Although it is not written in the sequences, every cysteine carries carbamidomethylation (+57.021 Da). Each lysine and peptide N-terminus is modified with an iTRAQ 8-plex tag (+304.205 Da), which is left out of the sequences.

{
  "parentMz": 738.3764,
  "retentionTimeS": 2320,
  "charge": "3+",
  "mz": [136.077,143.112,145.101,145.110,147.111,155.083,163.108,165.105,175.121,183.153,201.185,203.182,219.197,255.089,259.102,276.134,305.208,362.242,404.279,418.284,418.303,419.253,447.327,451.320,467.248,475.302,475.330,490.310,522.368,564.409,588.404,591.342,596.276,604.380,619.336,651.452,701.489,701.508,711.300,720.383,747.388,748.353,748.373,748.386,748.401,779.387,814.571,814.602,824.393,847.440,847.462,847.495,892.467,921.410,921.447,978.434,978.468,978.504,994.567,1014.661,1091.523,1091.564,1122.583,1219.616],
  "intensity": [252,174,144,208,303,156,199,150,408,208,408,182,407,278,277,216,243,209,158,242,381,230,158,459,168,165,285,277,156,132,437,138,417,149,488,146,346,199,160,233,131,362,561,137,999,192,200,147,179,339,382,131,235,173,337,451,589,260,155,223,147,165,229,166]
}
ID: GGAEEVFQLGPLN(deam)EYER
Probability correct: 0.99
Not ruled out: -
Mods: deamidation on N13 | Elemental formula: C91[13C]7H149N24[15N]O33 | Precursor mass error: +5.4 ppm | Share of listed intensity explained: 29% | Bonds covered: 13 of 16 | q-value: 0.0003 | Measured neutral mass: 2212.107 Da | Order not fixed by the main ion series: A3-E4, E14-E16
Annotated peaks:
- 136.077: immonium Y
- 175.121: y1
- 362.242: b1
- 419.253: b2
- 591.342: a4
- 596.276: y4
- 619.336: b4
- 711.300: y5
- 748.373: b5
- 824.393: y6
- 847.440: b6
- 921.447: y7
- 978.468: y8
- 1091.523: y9
- 1122.583: b8
- 1219.616: y10

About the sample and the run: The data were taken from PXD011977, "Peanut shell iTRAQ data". The sample is from Arachis hypogaea. Sample conditions: run type: fraction series; material: shell; extract: high-pH reversed-phase peptide fraction; itraq channels: mixed treatment conditions. Proteolytic enzyme: trypsin. Instrument: TripleTOF 5600.